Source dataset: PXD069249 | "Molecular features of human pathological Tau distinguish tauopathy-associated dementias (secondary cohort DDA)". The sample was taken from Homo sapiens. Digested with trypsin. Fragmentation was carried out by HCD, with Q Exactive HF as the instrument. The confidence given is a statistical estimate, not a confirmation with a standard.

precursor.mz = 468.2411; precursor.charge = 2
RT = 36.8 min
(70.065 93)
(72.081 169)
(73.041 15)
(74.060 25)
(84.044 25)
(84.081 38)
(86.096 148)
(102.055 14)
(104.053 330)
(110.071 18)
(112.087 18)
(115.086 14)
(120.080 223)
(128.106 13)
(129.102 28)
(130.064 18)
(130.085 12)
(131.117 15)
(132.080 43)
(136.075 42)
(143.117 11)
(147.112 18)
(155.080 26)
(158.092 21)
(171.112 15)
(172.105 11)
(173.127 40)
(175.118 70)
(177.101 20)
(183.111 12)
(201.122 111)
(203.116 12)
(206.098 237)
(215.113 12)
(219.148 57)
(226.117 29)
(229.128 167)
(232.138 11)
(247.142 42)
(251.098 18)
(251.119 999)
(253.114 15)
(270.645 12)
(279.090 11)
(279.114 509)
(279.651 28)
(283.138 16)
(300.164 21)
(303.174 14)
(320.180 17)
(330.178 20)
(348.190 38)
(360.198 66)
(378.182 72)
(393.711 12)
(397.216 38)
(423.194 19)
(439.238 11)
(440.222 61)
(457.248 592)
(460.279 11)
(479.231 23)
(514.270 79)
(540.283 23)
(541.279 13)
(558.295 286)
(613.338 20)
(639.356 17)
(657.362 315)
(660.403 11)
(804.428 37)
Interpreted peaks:
m/z 175.118: y1
m/z 232.138: y2
m/z 303.174: y3
m/z 360.198: y4
m/z 457.248: y5
m/z 229.128: y5²⁺
m/z 558.295: y6
m/z 279.651: y6²⁺
m/z 657.362: y7
m/z 804.428: y8
m/z 279.114: b2
m/z 378.182: b3
m/z 479.231: b4
m/z 158.092: y1-NH3
m/z 215.113: y2-NH3
m/z 440.222: y5-NH3
m/z 540.283: y6-H2O
m/z 270.645: y6-H2O²⁺
m/z 639.356: y7-H2O
m/z 320.180: y7-H2O²⁺
m/z 393.711: y8-H2O²⁺
m/z 251.119: a2
m/z 155.080: int PG
m/z 173.127: int VT-CO
m/z 183.111: int VT-H2O
m/z 201.122: int VT
m/z 219.148: int FV-CO
m/z 226.117: int PGA
m/z 247.142: int FV
m/z 283.138: int PGAG
m/z 330.178: int FVT-H2O
m/z 348.190: int FVT
m/z 70.065: Imm-P
m/z 72.081: Imm-V
m/z 74.060: Imm-T
m/z 104.053: Imm-M
m/z 112.087: Imm-R-NH3
m/z 120.080: Imm-F
Putative peptide: MFVTPGAGR
Certainty: 99%
Modified residues: none; Elemental formula: C41H66N12O11S; Monoisotopic mass: 934.4695 Da; Precursor error: -1.9 ppm; Matched intensity: 82%; Bonds covered: 8 of 8; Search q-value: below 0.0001; Protein: Dihydropyrimidinase-related protein 4 (DPYSL4, O14531); Protein positions: 459-467; Protein's organism: Homo sapiens; Precursor neutral mass: 934.468 Da; Stretches of unproven order: none